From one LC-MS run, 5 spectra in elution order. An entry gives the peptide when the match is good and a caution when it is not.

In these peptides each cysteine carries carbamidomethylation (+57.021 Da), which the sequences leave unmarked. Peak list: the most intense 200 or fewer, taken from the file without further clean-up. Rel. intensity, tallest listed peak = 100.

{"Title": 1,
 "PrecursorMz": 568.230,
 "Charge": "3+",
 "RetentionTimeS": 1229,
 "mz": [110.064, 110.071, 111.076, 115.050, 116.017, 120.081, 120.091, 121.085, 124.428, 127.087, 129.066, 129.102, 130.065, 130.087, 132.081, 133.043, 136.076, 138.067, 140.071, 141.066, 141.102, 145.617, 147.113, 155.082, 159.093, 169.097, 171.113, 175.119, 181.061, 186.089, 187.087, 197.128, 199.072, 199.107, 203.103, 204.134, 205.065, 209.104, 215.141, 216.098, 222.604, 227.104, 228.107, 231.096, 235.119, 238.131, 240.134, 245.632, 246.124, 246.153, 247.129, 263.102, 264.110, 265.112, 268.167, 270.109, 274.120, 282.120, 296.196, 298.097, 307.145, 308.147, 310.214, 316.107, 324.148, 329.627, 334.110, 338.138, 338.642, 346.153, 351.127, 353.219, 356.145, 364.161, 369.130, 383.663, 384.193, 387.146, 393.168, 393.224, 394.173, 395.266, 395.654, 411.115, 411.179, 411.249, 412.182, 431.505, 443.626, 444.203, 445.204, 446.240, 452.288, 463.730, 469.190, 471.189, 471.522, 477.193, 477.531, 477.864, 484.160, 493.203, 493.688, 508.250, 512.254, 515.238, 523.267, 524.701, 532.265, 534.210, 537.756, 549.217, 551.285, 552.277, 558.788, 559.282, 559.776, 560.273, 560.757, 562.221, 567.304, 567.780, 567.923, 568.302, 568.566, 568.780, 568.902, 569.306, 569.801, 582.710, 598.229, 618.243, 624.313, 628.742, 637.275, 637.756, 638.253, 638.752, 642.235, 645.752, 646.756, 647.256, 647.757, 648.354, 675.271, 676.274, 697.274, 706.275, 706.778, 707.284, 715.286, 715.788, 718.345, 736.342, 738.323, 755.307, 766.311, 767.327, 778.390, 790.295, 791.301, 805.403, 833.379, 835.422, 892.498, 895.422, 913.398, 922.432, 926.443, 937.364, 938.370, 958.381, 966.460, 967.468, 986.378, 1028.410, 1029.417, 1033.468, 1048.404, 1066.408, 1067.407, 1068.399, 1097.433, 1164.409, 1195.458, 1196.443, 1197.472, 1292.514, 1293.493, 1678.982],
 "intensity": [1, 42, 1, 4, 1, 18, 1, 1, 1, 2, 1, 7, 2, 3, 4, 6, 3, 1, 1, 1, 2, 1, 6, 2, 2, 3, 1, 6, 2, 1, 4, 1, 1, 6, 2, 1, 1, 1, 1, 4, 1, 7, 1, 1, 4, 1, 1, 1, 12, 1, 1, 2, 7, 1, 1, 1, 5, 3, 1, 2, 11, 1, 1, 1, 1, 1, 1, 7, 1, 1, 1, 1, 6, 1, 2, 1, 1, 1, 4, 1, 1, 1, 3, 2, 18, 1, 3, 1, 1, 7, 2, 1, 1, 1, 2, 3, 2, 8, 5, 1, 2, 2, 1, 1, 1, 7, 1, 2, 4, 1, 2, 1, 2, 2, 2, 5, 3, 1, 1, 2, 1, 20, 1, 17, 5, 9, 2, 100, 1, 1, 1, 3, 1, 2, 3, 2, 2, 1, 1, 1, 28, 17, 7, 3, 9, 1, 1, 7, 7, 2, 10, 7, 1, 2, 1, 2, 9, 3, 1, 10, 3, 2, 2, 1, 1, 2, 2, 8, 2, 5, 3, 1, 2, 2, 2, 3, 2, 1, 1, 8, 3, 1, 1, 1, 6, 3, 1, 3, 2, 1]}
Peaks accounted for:
ion	m/z
y1+	147.113
y2+	307.145
y3+	444.203
y3++	222.604
y4+	515.238
y5+	675.271
y5++	338.138
y6+	790.295
y6++	395.654
y7+	937.364
y7++	469.190
y8+	1066.408
y9+	1195.458
y9++	598.229
y10+	1292.514
y10++	646.756
y10+++	431.505
y11++	715.286
y11+++	477.193
b2+	274.120
b3+	411.179
b5+	637.275
b6+	766.311
b6++	383.663
b7+	913.398
b8+	1028.410
y1-H2O+	129.102
y1-NH3+	130.087
y5-NH3++	329.627
y6-NH3++	387.146
y8-H2O+	1048.404
y8-H2O++	524.701
y10-H2O++	637.756
y11-H2O++	706.275
b3-H2O+	393.168
a2+	246.124
a6+	738.323
parent-H2O+++	562.221
internal-PE-CO	199.107
internal-AH	209.104
internal-PE	227.104
internal-HP	235.119
internal-FN(deam)	263.102
internal-HC	298.097
internal-WH	324.148
internal-HPE-H2O	346.153
internal-PEE	356.145
internal-HPE	364.161
internal-N(deam)CAH	484.160
internal-HPEE	493.203
internal-PEEFN(deam)	618.243
H immonium	110.071
F immonium	120.081
C(cam) immonium	133.043
W immonium	159.093
H immonium isotope	111.076
F immonium isotope	121.085
internal-PE isotope	228.107
a2+ isotope	247.129
y2+ isotope	308.147
y5++ isotope	338.642
b3-H2O+ isotope	394.173
b3+ isotope	412.182
y3+ isotope	445.204
y11+++ isotope	477.531
y11+++ 2nd isotope	477.864
y10-H2O++ isotope	638.253
y10-H2O++ 2nd isotope	638.752
y10++ isotope	647.256
y10++ 2nd isotope	647.757
y5+ isotope	676.274
y11-H2O++ isotope	706.778
y11-H2O++ 2nd isotope	707.284
y11++ isotope	715.788
y6+ isotope	791.301
y7+ isotope	938.370
b8+ isotope	1029.417
y8+ isotope	1067.407
Putative peptide: SWHPEEFN(deam)CAHCK (0.99)
Modified residues: deamidation on N8 | Precursor neutral mass: 1701.668 Da | Order taken from the database: S1-W2

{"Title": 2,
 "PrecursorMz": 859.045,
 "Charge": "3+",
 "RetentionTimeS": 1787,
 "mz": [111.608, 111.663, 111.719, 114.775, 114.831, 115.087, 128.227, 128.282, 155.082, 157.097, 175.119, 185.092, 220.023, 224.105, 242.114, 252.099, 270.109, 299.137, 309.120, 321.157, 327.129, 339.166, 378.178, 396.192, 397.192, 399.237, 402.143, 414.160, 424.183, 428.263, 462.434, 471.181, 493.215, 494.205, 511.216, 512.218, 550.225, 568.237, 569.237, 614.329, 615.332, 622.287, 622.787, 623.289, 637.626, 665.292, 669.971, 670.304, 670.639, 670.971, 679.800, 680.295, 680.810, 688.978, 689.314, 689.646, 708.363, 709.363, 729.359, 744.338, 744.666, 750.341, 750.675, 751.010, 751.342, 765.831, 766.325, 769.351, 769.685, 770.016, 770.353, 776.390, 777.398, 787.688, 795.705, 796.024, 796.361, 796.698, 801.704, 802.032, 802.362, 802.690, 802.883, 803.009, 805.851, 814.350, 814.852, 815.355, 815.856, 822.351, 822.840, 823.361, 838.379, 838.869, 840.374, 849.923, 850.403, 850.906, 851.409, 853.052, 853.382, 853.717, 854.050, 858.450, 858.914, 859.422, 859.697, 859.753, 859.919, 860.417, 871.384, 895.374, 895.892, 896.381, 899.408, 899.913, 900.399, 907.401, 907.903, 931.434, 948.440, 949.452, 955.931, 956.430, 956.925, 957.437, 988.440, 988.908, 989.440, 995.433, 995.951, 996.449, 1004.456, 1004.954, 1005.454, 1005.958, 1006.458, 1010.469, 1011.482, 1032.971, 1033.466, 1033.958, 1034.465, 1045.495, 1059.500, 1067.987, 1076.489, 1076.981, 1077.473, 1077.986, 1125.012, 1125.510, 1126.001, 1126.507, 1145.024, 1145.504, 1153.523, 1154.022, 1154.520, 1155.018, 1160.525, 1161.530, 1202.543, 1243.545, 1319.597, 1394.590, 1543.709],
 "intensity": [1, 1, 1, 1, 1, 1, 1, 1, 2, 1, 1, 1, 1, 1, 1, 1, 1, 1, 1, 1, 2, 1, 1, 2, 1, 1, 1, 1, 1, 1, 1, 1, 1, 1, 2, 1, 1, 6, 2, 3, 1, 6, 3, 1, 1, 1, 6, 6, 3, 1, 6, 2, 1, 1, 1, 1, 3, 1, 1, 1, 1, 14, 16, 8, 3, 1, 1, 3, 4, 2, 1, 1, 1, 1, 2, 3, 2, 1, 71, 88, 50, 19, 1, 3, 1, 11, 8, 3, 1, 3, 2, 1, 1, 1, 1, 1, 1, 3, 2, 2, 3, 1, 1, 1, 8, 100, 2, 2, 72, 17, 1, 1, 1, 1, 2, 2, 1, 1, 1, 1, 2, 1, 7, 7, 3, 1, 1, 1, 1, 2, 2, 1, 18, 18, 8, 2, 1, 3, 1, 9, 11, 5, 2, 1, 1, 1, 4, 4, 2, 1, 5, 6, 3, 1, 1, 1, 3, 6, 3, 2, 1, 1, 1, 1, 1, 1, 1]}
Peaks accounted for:
ion	m/z
y1+	175.119
y4+	428.263
y6+	614.329
y7+	729.359
y12++	622.287
y13++	679.800
y15++	765.831
y16++	814.350
y18++	899.408
y19++	955.931
y20++	1004.456
y21++	1032.971
y22++	1076.489
y23++	1125.012
y24++	1153.523
y24+++	769.351
y25+++	801.704
b3+	270.109
b4+	327.129
b5+	424.183
b6+	511.216
b7+	568.237
b8+	665.292
b11+	948.440
b12+	1045.495
y16-NH3++	805.851
y20-NH3++	995.951
y24-NH3++	1145.024
b3-H2O+	252.099
b4-H2O+	309.120
b7-H2O+	550.225
a3+	242.114
a4+	299.137
a5+	396.192
parent-H2O+++	853.052
internal-PG	155.082
internal-VG	157.097
internal-PS	185.092
internal-PGPS	339.166
a5+ isotope	397.192
b6+ isotope	512.218
b7+ isotope	569.237
y6+ isotope	615.332
y12++ isotope	622.787
y12++ 2nd isotope	623.289
y24+++ isotope	769.685
y24+++ 2nd isotope	770.016
y24+++ 3rd isotope	770.353
y25+++ isotope	802.032
y25+++ 2nd isotope	802.362
y25+++ 3rd isotope	802.690
y16++ isotope	814.852
y16++ 2nd isotope	815.355
y16++ 3rd isotope	815.856
parent-H2O+++ isotope	853.382
parent-H2O+++ 2nd isotope	853.717
parent-H2O+++ 3rd isotope	854.050
y18++ isotope	899.913
y19++ isotope	956.430
y19++ 2nd isotope	956.925
y20-NH3++ isotope	996.449
y20++ isotope	1004.954
y20++ 2nd isotope	1005.454
y20++ 3rd isotope	1005.958
y21++ isotope	1033.466
y23++ isotope	1125.510
y24++ isotope	1154.022
y24++ 2nd isotope	1154.520
y24++ 3rd isotope	1155.018
Putative peptide: GDPGPSGPP(ox)GIPGDDGERGDDGEVGPR (0.40)
Precursor neutral mass: 2574.113 Da

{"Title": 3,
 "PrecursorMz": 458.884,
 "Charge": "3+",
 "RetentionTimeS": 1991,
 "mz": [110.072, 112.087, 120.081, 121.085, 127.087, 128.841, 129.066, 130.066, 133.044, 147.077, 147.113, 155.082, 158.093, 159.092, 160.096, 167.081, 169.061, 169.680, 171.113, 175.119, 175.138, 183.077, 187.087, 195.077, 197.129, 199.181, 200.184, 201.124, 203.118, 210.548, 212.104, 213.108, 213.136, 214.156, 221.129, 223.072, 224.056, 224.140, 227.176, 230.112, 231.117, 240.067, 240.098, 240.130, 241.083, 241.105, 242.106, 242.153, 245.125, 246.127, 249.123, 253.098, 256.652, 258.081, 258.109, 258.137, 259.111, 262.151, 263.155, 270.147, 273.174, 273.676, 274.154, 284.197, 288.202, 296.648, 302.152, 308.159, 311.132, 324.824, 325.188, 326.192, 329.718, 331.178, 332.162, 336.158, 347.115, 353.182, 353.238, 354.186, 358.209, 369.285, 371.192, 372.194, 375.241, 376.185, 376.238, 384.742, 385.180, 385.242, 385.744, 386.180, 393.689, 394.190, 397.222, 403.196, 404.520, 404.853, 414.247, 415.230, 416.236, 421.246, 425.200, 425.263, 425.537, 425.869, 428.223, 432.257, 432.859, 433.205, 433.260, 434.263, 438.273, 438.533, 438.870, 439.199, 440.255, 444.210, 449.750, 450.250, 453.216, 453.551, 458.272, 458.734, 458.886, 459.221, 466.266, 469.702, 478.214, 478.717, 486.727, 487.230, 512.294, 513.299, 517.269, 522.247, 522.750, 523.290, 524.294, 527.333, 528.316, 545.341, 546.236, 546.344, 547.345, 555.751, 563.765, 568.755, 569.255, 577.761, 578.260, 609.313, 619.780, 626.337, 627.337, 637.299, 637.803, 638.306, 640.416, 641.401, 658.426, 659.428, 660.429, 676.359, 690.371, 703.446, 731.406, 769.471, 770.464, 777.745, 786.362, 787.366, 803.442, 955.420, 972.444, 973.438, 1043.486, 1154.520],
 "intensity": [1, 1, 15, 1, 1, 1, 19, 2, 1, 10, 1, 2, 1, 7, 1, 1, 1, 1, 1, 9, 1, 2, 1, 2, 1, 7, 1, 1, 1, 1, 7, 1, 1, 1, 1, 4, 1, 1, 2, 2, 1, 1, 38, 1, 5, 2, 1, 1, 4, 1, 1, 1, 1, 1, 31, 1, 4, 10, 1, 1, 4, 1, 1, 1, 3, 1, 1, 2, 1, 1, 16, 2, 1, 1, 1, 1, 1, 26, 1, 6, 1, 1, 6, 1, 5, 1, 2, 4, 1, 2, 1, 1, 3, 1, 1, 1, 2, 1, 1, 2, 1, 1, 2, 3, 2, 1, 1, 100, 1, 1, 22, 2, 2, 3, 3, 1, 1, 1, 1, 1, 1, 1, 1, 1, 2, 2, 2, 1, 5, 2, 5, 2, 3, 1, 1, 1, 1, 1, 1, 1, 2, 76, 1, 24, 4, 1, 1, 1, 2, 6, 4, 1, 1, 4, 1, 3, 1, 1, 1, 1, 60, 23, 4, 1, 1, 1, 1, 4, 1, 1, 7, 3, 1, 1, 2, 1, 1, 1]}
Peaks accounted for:
ion	m/z
y1+	175.119
y2+	288.202
y3+	425.263
y3++	213.136
y4+	512.294
y4++	256.652
y5+	626.337
y6+	786.362
y6++	393.689
y7+	972.444
y7++	486.727
y8+	1043.486
y8++	522.247
y9++	563.765
y10++	637.299
y10+++	425.200
b2+	249.123
b3+	332.162
b4+	403.196
y1-NH3+	158.093
y5-NH3+	609.313
y6-NH3++	385.180
y7-NH3+	955.420
y7-NH3++	478.214
a2+	221.129
parent+++	458.886
H immonium	110.072
R-NH3 immonium	112.087
F immonium	120.081
C(cam) immonium	133.044
W immonium	159.092
F immonium isotope	121.085
W immonium isotope	160.096
y6++ isotope	394.190
y10+++ isotope	425.537
y10+++ 2nd isotope	425.869
parent+++ isotope	459.221
y7-NH3++ isotope	478.717
y7++ isotope	487.230
y4+ isotope	513.299
y8++ isotope	522.750
y5+ isotope	627.337
y10++ isotope	637.803
y10++ 2nd isotope	638.306
y6+ isotope	787.366
Putative peptide: TFT(-h2o)AWCNSHLR (0.35)
Precursor neutral mass: 1373.630 Da

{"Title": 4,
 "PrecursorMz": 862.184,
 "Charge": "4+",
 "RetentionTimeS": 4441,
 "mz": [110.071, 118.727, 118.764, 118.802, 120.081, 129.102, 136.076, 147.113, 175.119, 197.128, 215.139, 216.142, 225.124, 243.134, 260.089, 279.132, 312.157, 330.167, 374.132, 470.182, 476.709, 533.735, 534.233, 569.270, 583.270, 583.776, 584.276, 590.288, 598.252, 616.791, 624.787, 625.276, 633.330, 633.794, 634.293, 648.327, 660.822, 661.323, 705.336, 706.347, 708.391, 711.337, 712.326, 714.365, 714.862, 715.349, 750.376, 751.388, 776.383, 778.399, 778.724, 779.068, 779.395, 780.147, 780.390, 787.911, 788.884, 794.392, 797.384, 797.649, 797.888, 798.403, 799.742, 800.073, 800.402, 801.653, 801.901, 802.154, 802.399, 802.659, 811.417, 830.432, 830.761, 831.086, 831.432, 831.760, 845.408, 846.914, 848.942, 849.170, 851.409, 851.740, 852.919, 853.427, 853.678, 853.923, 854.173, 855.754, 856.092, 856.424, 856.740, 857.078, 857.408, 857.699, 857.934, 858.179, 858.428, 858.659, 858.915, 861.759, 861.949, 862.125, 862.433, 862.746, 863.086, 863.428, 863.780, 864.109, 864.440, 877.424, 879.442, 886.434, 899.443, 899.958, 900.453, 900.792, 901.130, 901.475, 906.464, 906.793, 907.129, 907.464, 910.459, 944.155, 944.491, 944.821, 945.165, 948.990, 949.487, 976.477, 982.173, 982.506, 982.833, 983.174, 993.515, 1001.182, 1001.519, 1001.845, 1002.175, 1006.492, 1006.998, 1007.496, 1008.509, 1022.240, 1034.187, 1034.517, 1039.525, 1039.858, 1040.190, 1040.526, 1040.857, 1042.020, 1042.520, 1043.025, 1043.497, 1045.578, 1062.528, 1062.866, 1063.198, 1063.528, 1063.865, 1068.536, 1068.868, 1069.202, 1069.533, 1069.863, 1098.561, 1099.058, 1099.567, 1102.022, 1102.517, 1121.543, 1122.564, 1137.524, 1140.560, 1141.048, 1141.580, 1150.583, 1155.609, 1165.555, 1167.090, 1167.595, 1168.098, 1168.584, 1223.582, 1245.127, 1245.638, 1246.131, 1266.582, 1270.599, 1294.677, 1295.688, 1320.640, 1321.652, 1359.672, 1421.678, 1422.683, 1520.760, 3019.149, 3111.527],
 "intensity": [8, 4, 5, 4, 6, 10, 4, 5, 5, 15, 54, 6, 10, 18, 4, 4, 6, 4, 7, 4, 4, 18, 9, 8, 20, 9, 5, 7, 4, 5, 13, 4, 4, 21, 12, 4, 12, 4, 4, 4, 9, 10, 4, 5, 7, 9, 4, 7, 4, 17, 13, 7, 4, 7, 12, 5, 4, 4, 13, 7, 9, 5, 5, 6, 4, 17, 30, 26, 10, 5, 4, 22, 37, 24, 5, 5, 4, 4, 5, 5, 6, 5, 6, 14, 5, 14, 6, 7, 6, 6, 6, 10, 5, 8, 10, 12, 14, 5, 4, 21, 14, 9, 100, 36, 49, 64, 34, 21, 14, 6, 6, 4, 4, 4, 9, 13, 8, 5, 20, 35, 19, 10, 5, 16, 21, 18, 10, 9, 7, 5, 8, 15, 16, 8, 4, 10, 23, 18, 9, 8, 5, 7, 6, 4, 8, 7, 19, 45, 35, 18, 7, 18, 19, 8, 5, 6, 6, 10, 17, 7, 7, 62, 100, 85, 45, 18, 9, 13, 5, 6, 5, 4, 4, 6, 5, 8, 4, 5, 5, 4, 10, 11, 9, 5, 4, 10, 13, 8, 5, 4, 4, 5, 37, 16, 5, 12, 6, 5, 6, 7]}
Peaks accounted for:
ion	m/z
y1+	175.119
y5+	590.288
y16++	899.443
y17++	948.990
y18++	1006.492
y19++	1042.020
y20++	1098.561
y21++	1167.090
y21+++	778.399
y22+++	811.417
y23++	1245.127
y23+++	830.432
y24++	1294.677
y25+++	906.464
y26+++	944.155
y27+++	982.173
y28+++	1001.182
y29+++	1039.525
y30+++	1068.536
y30++++	801.653
b2+	243.134
b3+	330.167
y12-H2O++	648.327
b2-H2O+	225.124
b3-H2O+	312.157
b6-H2O+	598.252
b7-H2O+	711.337
b12-H2O++	616.791
a2+	215.139
parent-NH3++++	857.934
internal-SN(deam)G	260.089
internal-SN(deam)GN	374.132
H immonium	110.071
F immonium	120.081
a2+ isotope	216.142
y30++++ isotope	801.901
y30++++ 2nd isotope	802.154
y30++++ 3rd isotope	802.399
y23+++ isotope	830.761
parent-NH3++++ isotope	858.179
parent-NH3++++ 2nd isotope	858.428
y25+++ isotope	906.793
y25+++ 2nd isotope	907.129
y25+++ 3rd isotope	907.464
y26+++ isotope	944.491
y26+++ 2nd isotope	944.821
y17++ isotope	949.487
y27+++ isotope	982.506
y27+++ 2nd isotope	982.833
y27+++ 3rd isotope	983.174
y28+++ isotope	1001.519
y28+++ 2nd isotope	1001.845
y28+++ 3rd isotope	1002.175
y18++ isotope	1006.998
y18++ 2nd isotope	1007.496
y29+++ isotope	1039.858
y29+++ 2nd isotope	1040.190
y29+++ 3rd isotope	1040.526
y19++ isotope	1042.520
y19++ 2nd isotope	1043.025
y30+++ isotope	1068.868
y30+++ 2nd isotope	1069.202
y30+++ 3rd isotope	1069.533
y20++ isotope	1099.058
y20++ 2nd isotope	1099.567
y21++ isotope	1167.595
y21++ 2nd isotope	1168.098
y23++ isotope	1245.638
y23++ 2nd isotope	1246.131
Putative peptide: ELSN(deam)GNLEVGVHIADVSHFIRPGNALDQESAR (0.70) or ELSNGN(deam)LEVGVHIADVSHFIRPGNALDQESAR (0.20)
Precursor neutral mass: 3444.707 Da

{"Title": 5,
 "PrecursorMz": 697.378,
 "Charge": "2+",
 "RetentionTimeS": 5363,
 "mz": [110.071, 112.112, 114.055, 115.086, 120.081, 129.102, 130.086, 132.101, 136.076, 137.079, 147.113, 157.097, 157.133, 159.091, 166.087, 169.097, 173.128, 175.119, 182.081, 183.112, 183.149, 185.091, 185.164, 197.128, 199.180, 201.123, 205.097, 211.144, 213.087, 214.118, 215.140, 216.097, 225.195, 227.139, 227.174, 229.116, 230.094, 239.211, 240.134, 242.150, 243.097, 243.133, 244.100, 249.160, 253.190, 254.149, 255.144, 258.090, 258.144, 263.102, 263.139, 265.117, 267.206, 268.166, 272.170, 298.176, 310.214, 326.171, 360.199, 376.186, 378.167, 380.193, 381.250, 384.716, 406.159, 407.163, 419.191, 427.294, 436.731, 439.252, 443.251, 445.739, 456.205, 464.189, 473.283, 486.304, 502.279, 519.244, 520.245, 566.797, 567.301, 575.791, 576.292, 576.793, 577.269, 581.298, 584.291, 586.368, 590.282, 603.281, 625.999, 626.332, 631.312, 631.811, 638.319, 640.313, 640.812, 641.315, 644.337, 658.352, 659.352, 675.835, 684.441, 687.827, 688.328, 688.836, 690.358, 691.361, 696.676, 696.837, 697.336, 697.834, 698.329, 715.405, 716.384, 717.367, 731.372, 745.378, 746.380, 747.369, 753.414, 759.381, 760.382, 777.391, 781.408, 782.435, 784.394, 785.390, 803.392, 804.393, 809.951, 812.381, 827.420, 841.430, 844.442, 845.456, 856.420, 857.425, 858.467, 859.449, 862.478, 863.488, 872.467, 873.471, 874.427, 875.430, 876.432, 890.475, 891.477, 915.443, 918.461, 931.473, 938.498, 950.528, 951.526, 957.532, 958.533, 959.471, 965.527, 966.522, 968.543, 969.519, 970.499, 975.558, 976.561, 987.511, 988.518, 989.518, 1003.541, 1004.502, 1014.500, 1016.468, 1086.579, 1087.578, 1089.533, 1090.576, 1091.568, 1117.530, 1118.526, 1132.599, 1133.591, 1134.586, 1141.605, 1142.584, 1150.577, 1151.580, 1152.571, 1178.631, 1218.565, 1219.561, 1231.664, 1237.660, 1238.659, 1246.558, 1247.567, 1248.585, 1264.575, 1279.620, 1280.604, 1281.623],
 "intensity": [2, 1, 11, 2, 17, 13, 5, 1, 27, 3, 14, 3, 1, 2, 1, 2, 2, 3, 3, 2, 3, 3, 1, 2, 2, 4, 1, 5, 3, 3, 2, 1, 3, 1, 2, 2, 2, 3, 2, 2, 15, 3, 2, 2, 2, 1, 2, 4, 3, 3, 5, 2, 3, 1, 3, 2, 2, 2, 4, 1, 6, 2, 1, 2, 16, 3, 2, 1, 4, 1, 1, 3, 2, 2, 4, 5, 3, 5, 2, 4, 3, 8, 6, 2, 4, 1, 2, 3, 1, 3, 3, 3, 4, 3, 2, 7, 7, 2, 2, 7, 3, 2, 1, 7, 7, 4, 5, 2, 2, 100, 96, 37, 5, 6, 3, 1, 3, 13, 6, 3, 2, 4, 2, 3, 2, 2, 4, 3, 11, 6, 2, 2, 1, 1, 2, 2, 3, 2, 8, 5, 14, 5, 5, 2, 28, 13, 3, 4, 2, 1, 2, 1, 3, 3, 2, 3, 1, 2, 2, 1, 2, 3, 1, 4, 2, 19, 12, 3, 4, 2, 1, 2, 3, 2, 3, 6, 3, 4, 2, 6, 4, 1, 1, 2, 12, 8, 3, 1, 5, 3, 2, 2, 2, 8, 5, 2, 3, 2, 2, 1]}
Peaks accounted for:
ion	m/z
y1+	175.119
y4+	360.199
y5+	473.283
y6+	586.368
y7+	715.405
y8+	862.478
y9+	975.558
y10+	1090.576
y11+	1237.660
b2+	157.097
b4+	419.191
y8-NH3+	845.456
a2+	129.102
F immonium	120.081
y8+ isotope	863.488
y9+ isotope	976.561
y11+ isotope	1238.659
Putative peptide: GVFDIFELIGGAR (0.90)
Modified residues: none | Precursor neutral mass: 1392.741 Da | Specificity: one end was not made by the enzyme | Order taken from the database: G1-V2, G10-A12

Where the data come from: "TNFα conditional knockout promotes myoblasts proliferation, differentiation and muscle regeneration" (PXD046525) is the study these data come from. Material from Mus musculus was analysed. Experimental condition: material: primary myoblasts; genotype: floxed control (Tnf flox); time: 2 days differentiation; extract: nuclear protein fraction. The enzyme used for digestion was trypsin. Instrument = Orbitrap Exploris 480; fragmentation = HCD.